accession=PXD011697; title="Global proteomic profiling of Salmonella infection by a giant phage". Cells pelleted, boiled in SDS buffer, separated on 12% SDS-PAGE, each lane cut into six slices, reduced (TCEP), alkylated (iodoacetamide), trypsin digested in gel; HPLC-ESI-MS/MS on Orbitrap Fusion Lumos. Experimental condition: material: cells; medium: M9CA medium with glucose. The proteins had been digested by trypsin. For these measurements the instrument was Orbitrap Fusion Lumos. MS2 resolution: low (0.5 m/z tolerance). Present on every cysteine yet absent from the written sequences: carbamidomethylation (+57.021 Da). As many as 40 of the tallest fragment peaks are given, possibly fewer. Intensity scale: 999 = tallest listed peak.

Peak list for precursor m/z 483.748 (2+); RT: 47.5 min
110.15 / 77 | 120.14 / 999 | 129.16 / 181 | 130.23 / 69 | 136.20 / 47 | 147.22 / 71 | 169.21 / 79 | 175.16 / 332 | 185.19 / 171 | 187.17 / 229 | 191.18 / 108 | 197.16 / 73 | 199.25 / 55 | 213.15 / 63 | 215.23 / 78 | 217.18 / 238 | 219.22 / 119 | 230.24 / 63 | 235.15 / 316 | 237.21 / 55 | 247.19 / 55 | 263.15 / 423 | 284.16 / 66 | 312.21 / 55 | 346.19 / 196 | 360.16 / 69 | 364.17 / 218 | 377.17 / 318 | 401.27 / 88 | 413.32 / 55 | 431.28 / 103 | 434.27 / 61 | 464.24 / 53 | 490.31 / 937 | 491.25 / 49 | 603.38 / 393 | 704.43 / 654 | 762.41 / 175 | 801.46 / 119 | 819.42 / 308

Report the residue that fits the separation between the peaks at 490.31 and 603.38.
The observed gap, 113.07, agrees with the residue mass of leucine or isoleucine (L/I), 113.08.

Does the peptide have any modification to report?
No, none.

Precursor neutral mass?
Neutral mass = 2 × (m/z − 1.00728) = 965.481 Da.

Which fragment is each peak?
y1 +R (175.16); y3 +SD (377.17); y4 +I (490.31); y5 +I (603.38); y6 +T (704.43); y7 +D (819.42); b2 +FD (263.15); b3 +T (364.17); y3-NH3 (360.16); y7-H2O (801.46); y7-H2O^2+ (401.27); b3-H2O (346.19); a2 (235.15); y4 isotope (491.25)

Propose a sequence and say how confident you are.
FDTIISDR - 99%